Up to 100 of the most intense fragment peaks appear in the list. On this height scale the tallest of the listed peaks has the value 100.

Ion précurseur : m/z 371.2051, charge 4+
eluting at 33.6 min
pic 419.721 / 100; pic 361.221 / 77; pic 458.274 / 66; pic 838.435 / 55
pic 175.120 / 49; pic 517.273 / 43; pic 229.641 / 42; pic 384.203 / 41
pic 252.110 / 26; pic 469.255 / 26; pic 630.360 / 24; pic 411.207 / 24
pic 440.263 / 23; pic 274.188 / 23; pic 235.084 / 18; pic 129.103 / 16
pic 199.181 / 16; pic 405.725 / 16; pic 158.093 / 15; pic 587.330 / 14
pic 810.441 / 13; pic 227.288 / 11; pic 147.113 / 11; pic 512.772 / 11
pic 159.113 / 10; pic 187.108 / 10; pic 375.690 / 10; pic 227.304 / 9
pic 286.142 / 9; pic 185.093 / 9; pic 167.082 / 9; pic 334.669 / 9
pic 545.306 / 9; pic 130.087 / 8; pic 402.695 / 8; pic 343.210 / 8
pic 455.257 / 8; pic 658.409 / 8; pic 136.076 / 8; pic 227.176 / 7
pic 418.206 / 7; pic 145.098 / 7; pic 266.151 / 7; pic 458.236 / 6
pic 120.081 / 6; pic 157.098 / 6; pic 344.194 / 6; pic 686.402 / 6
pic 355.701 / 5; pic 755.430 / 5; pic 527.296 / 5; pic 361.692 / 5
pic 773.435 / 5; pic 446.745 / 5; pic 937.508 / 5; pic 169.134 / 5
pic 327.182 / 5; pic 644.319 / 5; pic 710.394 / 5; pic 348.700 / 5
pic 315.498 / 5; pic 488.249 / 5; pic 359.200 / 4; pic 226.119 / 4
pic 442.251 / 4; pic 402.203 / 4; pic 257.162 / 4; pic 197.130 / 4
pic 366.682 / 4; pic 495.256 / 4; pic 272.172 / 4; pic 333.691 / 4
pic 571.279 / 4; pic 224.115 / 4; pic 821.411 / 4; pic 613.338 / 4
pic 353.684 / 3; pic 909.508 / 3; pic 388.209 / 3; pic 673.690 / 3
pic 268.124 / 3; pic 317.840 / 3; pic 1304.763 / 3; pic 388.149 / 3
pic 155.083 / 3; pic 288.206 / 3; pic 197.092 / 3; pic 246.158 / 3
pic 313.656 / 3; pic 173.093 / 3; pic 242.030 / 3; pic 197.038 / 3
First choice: NHYRPVAVSPSVR (99%)
Chemical formula: C65H104N22O18; Monoisotopic mass: 1480.7899 Da; Explained intensity: 66%; Backbone bonds with an ion: 10 of 12; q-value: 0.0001; Termini: one end was not made by the enzyme
Fragment annotation: 419.721 -> b7²⁺ | 361.221 -> y3 | 458.274 -> y4 | 838.435 -> b7 | 175.120 -> y1 | 229.641 -> y4²⁺ | 384.203 -> b6²⁺ | 252.110 -> b2 | 469.255 -> b8²⁺ | 411.207 -> b7-NH3²⁺ | 440.263 -> y4-H2O | 274.188 -> y2 | 235.084 -> b2-NH3 | 158.093 -> y1-NH3 | 810.441 -> a7 | 512.772 -> b9²⁺ | 159.113 -> internal-VS-CO | 187.108 -> internal-VS | 375.690 -> b6-NH3²⁺ | 286.142 -> b4²⁺ | 185.093 -> internal-SP | 167.082 -> internal-SP-H2O | 334.669 -> b5²⁺ | 545.306 -> y5 | 343.210 -> y3-H2O | 136.076 -> imm. Y | 157.098 -> internal-SP-CO | 344.194 -> y3-NH3 | 527.296 -> y5-H2O | 937.508 -> b8 | 169.134 -> internal-PV-CO | 257.162 -> y2-NH3 | 197.130 -> internal-PV | 571.279 -> b4 | 224.115 -> a2 | 821.411 -> b7-NH3 | 909.508 -> a8

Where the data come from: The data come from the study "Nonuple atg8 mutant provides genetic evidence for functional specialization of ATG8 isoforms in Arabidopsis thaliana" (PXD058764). This one is from Arabidopsis thaliana. Proteolysis: trypsin. The peptide ions were fragmented by HCD; the mass spectrometer was Orbitrap Exploris 480.